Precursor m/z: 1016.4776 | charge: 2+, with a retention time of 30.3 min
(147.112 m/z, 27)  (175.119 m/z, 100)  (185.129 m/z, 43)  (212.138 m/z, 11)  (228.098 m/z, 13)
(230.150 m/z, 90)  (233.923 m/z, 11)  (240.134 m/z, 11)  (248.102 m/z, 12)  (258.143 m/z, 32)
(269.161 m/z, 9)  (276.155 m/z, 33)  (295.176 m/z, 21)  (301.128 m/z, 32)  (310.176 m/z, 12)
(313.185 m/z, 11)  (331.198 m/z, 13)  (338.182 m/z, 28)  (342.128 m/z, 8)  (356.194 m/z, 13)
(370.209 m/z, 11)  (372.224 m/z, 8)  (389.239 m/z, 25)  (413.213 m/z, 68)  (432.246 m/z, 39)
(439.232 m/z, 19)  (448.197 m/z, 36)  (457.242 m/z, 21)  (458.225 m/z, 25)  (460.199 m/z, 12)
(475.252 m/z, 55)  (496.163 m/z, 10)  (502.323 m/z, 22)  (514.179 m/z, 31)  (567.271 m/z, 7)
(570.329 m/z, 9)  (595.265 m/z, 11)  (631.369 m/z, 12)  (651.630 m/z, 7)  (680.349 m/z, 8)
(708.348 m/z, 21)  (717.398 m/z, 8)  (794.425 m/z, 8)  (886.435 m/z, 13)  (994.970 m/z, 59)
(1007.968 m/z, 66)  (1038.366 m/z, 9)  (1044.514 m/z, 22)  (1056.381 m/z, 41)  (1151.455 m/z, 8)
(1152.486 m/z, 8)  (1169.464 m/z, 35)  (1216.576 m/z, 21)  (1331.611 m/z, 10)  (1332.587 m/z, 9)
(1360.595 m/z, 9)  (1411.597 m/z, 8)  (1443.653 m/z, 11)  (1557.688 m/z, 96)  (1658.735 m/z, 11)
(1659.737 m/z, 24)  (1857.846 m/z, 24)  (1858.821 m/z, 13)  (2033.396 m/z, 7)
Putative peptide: [Carbamyl]-TTKTPEDGDYSYEIIEK
Estimated probability: 99%
Next best: none close
Elemental formula: C88H134N20O35
Calculated monoisotopic mass: 2030.9320 Da
Intensity explained: 38%
Cleavages seen: 11 of 16
Protein match: Microtubule-associated protein 1B (MAP1B, P46821)
Measured neutral mass: 2030.941 Da
Stretches of unproven order: T1-K3, P5-E6, G8-D9, Y10-S11
Fragment matches: y13 = 1557.688; precursor-NH3^2+ = 1007.968; b4 = 475.252; y2 = 276.155; y2-H2O = 258.143; internal PEDGD = 514.179; y1 = 147.112; b4-NH3 = 458.225; y3 = 389.239; y4 = 502.323; y8 = 1044.514; y10 = 1216.576; b4-H2O = 457.242; b3-H2O = 356.194; b2-H2O = 228.098; internal TKT = 331.198; y5 = 631.369; y14 = 1658.735; internal TKT-H2O = 313.185; y11 = 1331.611; internal PED = 342.128; y6 = 794.425

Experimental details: Species of origin: Homo sapiens. Sample details: material: lung tissue; clinical group: lung squamous cell carcinoma tumor; method: label-free LC-MS/MS, Q Exactive, basic reversed-phase fractionation; fraction: bRPLC fraction 12. enzyme=trypsin. Acquired with HCD fragmentation.